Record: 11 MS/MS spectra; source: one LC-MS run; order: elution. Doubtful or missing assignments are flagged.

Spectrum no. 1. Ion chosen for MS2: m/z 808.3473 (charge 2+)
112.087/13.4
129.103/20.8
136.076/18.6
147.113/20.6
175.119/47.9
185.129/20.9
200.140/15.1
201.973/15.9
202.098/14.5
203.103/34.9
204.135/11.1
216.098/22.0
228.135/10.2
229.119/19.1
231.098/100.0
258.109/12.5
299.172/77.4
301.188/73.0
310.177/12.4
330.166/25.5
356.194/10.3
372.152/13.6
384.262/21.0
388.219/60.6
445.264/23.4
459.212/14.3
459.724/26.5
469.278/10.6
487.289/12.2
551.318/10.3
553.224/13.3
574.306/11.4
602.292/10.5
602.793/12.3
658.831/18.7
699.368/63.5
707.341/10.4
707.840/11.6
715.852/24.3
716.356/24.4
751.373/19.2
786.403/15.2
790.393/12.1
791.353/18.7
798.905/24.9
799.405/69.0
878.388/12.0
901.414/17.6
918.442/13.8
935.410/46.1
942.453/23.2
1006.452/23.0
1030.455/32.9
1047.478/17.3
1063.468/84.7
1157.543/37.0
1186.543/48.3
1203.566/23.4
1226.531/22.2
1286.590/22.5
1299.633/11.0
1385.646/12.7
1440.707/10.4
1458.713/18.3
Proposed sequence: SSTNYGAGSGSSSYYK
Certainty: confident
Competing matches: none
Peak annotations:
147.113	y1
310.177	y2
791.353	y7
878.388	y8
935.410	y9
1006.452	y10
1063.468	y11
1226.531	y12
553.224	b5
129.103	y1-H2O
258.109	b3-H2O
372.152	b4-H2O
136.076	imm Y

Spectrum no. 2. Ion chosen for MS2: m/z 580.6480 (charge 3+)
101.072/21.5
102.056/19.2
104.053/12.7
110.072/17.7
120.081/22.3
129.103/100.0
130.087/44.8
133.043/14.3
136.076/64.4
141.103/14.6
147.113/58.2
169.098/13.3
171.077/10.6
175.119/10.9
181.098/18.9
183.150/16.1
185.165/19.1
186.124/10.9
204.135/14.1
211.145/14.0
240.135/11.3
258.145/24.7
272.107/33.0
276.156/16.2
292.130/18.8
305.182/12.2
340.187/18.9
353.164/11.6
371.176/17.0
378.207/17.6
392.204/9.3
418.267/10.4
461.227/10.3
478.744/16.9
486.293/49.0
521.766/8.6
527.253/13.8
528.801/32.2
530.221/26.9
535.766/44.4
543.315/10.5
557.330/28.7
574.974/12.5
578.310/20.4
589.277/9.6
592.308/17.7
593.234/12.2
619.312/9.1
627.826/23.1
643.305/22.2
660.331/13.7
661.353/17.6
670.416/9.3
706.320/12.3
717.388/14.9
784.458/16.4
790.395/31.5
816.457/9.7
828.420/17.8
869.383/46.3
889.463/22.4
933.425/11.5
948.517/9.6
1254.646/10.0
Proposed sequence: ERDELK(+57.02)QNIAPLEK
Certainty: fairly confident
Competing matches: none
Peak annotations:
147.113	y1
276.156	y2
486.293	y4
557.330	y5
670.416	y6
784.458	y7
530.221	b4
643.305	b5
828.420	b6
478.744	b7++
535.766	b8++
592.308	b9++
1254.646	b10
627.826	b10++
129.103	y1-H2O
130.087	y1-NH3
258.145	y2-H2O
527.253	b8-NH3++
619.312	b10-NH3++
102.056	a1
574.974	precursor-NH3+++
340.187	PLE internal
101.072	imm Q

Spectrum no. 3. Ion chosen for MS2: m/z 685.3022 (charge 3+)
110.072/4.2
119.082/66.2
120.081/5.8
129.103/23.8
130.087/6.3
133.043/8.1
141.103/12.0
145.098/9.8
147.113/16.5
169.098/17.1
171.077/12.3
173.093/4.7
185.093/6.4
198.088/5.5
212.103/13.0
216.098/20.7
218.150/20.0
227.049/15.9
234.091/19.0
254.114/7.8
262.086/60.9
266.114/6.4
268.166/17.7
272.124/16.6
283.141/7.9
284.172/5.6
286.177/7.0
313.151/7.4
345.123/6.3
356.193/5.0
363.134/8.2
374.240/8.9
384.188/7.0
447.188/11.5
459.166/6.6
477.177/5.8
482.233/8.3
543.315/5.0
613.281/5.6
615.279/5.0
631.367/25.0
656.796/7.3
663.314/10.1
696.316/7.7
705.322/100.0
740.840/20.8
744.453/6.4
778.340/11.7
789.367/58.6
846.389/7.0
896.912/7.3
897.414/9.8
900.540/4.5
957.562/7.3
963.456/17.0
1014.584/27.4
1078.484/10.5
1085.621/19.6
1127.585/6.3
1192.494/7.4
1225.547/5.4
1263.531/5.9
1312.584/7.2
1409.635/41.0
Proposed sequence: SC(+71.04)TNPAPSFDGKDC(+57.02)EGVAK
Certainty: leaning
Competing matches: none
Peak annotations:
147.113	y1
218.150	y2
374.240	y4
663.314	y6
778.340	y7
963.456	y9
482.233	y9++
1078.484	y10
1225.547	y11
613.281	y11++
1312.584	y12
656.796	y12++
1409.635	y13
705.322	y13++
740.840	y14++
789.367	y15++
846.389	y16++
896.912	y17++
262.086	b2
363.134	b3
477.177	b4
129.103	y1-H2O
130.087	y1-NH3
696.316	y13-H2O++
345.123	b3-H2O
459.166	b4-H2O
234.091	a2
141.103	PA-CO internal
169.098	PA internal
185.093	PS internal
198.088	TN-H2O internal
212.103	NP internal
216.098	TN internal
283.141	NPA internal
313.151	TNP internal
384.188	TNPA internal
447.188	PSFD internal
615.279	PAPSFD internal
120.081	imm F
133.043	imm C(cam)
897.414	y17++ 13C

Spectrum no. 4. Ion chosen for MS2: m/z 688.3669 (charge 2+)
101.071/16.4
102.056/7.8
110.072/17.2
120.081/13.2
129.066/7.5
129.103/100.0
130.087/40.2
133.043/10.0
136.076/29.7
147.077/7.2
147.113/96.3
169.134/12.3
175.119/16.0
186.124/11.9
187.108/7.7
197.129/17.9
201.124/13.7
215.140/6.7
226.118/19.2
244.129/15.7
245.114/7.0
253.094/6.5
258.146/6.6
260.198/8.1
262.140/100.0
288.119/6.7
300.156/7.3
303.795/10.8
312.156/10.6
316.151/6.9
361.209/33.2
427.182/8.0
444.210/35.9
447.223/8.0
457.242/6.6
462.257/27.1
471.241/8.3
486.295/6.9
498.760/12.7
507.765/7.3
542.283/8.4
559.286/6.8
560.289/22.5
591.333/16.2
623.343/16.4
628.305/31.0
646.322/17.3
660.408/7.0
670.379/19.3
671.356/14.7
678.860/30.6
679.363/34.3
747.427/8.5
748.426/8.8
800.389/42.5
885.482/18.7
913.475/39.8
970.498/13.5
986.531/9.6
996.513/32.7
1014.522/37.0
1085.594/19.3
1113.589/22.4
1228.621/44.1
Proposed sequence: ENRLDTALTVDK at M+1
Certainty: confident
Competing matches: none
Peak annotations:
147.113	y1
262.140	y2
361.209	y3
462.257	y4
747.427	y7
623.343	y11++
628.305	b5
800.389	b7
913.475	b8
457.242	b8++
1014.522	b9
507.765	b9++
1113.589	b10
1228.621	b11
129.103	y1-H2O
130.087	y1-NH3
244.129	y2-H2O
245.114	y2-NH3
996.513	b9-H2O
498.760	b9-H2O++
102.056	a1
885.482	a8
986.531	a9
1085.594	a10
678.860	precursor-H2O++
197.129	LT-H2O internal
201.124	TV internal
215.140	LT internal
288.119	DTA internal
316.151	TVD internal
679.363	precursor-H2O++ 13C
748.426	y7 13C

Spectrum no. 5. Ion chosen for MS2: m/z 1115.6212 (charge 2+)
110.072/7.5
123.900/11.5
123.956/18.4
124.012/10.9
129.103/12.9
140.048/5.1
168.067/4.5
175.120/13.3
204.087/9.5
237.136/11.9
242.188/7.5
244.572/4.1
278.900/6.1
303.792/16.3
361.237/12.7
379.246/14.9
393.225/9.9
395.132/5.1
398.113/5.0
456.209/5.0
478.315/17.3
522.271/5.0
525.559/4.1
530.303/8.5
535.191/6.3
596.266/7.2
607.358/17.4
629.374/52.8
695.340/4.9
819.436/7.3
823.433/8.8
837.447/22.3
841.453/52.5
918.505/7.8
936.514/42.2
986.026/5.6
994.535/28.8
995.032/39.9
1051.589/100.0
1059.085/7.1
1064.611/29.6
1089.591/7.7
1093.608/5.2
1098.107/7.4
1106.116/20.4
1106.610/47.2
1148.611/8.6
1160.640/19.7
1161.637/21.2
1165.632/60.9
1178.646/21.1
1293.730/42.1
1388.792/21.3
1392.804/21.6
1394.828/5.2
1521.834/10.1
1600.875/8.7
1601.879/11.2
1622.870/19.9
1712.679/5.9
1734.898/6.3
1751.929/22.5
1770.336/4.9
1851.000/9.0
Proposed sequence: LKHVETEVKNPLPDVQNIR at M+1
Certainty: confident
Competing matches: none
Peak annotations:
175.120	y1
530.303	y4
629.374	y5
841.453	y7
1051.589	y9
1165.632	y10
1293.730	y11
1392.804	y12
1521.834	y13
1751.929	y15
1851.000	y16
994.535	y17++
242.188	b2
379.246	b3
478.315	b4
607.358	b5
837.447	b7
936.514	b8
1064.611	b9
1178.646	b10
1388.792	b12
1600.875	b14
1148.611	y10-NH3
1734.898	y15-NH3
986.026	y17-NH3++
361.237	b3-H2O
819.436	b7-H2O
918.505	b8-H2O
1160.640	b10-H2O
1161.637	b10-NH3
1106.116	precursor-H2O++
1106.610	precursor-NH3++
237.136	HV internal
110.072	imm H
995.032	y17++ 13C
1601.879	b14 13C

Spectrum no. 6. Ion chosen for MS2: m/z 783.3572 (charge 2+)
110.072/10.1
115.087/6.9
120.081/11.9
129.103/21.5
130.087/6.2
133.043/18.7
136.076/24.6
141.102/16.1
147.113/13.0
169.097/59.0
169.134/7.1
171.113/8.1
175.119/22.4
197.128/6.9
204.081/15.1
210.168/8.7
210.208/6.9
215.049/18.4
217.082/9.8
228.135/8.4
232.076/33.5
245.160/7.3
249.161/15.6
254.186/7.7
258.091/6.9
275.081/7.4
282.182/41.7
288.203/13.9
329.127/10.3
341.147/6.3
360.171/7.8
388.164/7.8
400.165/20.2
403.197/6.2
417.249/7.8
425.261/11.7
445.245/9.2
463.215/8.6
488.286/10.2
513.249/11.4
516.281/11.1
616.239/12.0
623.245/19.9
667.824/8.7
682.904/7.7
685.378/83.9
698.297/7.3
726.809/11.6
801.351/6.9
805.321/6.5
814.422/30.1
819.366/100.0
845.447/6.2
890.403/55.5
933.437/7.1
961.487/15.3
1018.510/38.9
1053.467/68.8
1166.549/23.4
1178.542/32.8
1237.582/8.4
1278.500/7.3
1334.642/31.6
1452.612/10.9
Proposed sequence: IGGC(+57.02)C(+57.02)GFEPYHIR
Certainty: confident
Competing matches: none
Peak annotations:
175.119	y1
288.203	y2
425.261	y3
685.378	y5
814.422	y6
961.487	y7
1018.510	y8
1178.542	y9
698.297	y11++
1452.612	y12
726.809	y12++
171.113	b2
228.135	b3
388.164	b4
1278.500	b11
360.171	a4
275.081	GGC(+57.02) internal
110.072	imm H
120.081	imm F
133.043	imm C(cam)
136.076	imm Y

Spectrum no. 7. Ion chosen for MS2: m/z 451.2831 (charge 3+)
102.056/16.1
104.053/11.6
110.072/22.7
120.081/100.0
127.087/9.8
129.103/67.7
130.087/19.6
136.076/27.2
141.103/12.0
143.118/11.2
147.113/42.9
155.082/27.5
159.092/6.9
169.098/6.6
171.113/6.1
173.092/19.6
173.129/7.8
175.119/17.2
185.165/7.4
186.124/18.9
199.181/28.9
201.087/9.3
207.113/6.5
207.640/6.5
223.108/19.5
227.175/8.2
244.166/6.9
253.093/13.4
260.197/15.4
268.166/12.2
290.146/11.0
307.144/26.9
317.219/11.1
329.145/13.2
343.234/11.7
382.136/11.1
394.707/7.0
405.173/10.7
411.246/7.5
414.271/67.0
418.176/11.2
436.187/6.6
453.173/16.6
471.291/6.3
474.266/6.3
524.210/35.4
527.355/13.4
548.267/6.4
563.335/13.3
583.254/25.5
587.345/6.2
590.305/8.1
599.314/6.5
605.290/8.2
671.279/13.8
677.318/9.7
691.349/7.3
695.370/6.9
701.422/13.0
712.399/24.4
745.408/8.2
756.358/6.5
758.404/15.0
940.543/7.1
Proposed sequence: IIK(+57.02)DQGIIPGIK
Certainty: leaning
Competing matches: none
Peak annotations:
147.113	y1
260.197	y2
317.219	y3
414.271	y4
207.640	y4++
527.355	y5
940.543	y9
563.335	y10++
227.175	b2
712.399	b6
129.103	y1-H2O
130.087	y1-NH3
695.370	b6-NH3
199.181	a2
268.166	IPG internal

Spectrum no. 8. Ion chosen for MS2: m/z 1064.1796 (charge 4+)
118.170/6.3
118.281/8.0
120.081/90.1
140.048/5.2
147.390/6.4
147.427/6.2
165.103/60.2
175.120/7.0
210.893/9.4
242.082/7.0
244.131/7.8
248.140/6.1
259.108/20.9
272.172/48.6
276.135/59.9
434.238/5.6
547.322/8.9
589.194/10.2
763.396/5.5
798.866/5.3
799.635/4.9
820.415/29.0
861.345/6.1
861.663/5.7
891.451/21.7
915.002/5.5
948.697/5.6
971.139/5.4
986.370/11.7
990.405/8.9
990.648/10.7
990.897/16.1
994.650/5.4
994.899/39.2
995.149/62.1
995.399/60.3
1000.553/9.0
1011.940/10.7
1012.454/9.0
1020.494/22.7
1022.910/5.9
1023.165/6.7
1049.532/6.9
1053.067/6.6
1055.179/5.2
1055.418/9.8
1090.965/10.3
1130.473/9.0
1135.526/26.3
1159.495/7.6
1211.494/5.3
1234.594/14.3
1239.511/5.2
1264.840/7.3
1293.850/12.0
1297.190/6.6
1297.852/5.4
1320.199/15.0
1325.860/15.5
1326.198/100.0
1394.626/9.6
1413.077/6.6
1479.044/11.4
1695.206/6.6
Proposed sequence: FQPSC(+57.02)EDSGKYESMQ(+0.98)C(+57.02)HGSTGHC(+57.02)WC(+57.02)VDEAGSELTGTR at M+2
Certainty: tentative
Competing matches: FQPSC(+57.02)EDSGKYESMQC(+57.02)HGSTGHC(+57.02)WC(+57.02)VDEAGSELTGTR at M+3 [doubtful]
Peak annotations under the best match:
175.120	y1
434.238	y4
547.322	y5
763.396	y7
820.415	y8
891.451	y9
1020.494	y10
1135.526	y11
1234.594	y12
1394.626	y13
1211.494	y32+++
1264.840	y33+++
1293.850	y34+++
994.899	y35++++
276.135	b2
1326.198	b35+++
259.108	b2-NH3
248.140	a2
589.194	PSC(+57.02)ED internal
120.081	imm F
995.149	y35++++ 13C
995.399	y35++++ 13C2

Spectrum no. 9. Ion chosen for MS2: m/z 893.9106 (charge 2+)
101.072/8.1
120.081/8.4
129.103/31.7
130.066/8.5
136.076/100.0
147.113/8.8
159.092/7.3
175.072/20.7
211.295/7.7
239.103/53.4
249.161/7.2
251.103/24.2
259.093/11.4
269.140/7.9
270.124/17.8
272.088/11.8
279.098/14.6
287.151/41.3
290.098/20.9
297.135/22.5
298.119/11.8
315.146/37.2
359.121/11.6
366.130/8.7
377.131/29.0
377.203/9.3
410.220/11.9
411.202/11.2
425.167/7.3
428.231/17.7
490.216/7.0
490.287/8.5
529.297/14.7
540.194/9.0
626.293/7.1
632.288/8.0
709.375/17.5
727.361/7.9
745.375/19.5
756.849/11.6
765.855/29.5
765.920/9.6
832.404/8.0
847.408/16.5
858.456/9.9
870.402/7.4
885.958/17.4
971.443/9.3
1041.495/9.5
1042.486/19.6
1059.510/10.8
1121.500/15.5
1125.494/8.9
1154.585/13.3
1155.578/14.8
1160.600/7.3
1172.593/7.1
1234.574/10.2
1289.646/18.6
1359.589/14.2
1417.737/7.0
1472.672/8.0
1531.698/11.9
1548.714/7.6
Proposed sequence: QWISEKDTALSSSDYG
Certainty: fairly confident
Competing matches: none
Peak annotations:
239.103	y2
1359.589	y13
1472.672	y14
315.146	b2
428.231	b3
1059.510	b9
1172.593	b10
1548.714	b14
297.135	b2-H2O
298.119	b2-NH3
410.220	b3-H2O
411.202	b3-NH3
626.293	b5-H2O
870.402	b7-NH3
971.443	b8-NH3
1041.495	b9-H2O
1042.486	b9-NH3
1154.585	b10-H2O
1155.578	b10-NH3
1531.698	b14-NH3
765.855	b14-H2O++
101.072	a1
287.151	a2
175.072	SS internal
251.103	DY-CO internal
272.088	SSD-H2O internal
279.098	DY internal
290.098	SSD internal
366.130	SDY internal
377.131	SSSD internal
136.076	imm Y
159.092	imm W

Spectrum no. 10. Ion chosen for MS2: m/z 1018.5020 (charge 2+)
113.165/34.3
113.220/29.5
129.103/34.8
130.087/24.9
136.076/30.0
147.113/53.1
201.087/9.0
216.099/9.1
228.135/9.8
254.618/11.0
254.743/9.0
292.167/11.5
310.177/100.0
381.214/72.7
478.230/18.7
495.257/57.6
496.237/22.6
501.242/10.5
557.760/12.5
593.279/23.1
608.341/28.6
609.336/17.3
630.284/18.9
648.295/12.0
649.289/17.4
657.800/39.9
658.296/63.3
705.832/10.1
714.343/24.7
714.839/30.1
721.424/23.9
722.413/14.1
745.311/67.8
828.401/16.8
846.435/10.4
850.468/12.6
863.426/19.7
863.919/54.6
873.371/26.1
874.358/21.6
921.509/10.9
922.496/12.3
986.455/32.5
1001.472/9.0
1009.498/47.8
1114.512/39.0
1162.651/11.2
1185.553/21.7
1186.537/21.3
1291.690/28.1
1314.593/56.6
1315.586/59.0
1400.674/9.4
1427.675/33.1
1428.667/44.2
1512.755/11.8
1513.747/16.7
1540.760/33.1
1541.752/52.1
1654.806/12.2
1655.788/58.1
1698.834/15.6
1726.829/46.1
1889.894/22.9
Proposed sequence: SQERENELQAELLN(+0.98)AYK
Certainty: tentative
Competing matches: SQEREN(+0.98)ELQAELLNAYK [doubtful]
Peak annotations under the best match:
147.113	y1
310.177	y2
381.214	y3
496.237	y4
722.413	y6
922.496	y8
846.435	y14++
216.099	b2
501.242	b4
630.284	b5
873.371	b7
986.455	b8
1114.512	b9
557.760	b9++
1185.553	b10
593.279	b10++
1314.593	b11
657.800	b11++
1427.675	b12
714.343	b12++
1540.760	b13
1655.788	b14
828.401	b14++
1726.829	b15
863.919	b15++
1889.894	b16
129.103	y1-H2O
130.087	y1-NH3
292.167	y2-H2O
478.230	y4-H2O
649.289	b11-NH3++
705.832	b12-NH3++
1698.834	a15
1009.498	precursor-H2O++
201.087	AE internal
136.076	imm Y
658.296	b11++ 13C
714.839	b12++ 13C
1315.586	b11 13C
1428.667	b12 13C
1541.752	b13 13C

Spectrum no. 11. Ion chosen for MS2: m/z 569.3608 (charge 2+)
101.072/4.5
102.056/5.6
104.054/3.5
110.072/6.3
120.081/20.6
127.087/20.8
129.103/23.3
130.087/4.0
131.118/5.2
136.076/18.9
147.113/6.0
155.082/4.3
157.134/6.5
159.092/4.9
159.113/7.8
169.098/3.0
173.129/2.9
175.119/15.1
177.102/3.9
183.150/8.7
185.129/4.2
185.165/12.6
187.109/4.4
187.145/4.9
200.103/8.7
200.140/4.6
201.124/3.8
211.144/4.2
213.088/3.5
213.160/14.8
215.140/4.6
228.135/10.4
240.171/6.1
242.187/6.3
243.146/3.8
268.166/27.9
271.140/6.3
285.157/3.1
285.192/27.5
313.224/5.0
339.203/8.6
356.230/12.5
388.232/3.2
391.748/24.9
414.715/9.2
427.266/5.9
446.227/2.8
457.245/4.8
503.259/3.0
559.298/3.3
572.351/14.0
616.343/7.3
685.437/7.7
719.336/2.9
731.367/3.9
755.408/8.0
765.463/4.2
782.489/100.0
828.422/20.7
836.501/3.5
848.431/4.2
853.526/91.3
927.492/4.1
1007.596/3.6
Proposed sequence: (+43.01)-IKAPLGNLIR
Certainty: fairly confident
Competing matches: none
Peak annotations:
175.119	y1
572.351	y5
685.437	y6
782.489	y7
391.748	y7++
853.526	y8
427.266	y8++
285.192	b2
356.230	b3
765.463	y7-NH3
836.501	y8-NH3
268.166	b2-NH3
339.203	b3-NH3
129.103	a1
169.098	AP internal
183.150	PL-CO internal
200.140	KA internal
211.144	PL internal
228.135	NL internal
285.157	LGN internal

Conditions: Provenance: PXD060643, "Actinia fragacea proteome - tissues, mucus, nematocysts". Sample: Actinia fragacea. Experimental condition: extract: SDT buffer protein extract, trypsin digest. Proteins were subjected to digestion with trypsin. The peptide ions were fragmented by HCD; the mass spectrometer was Q Exactive HF.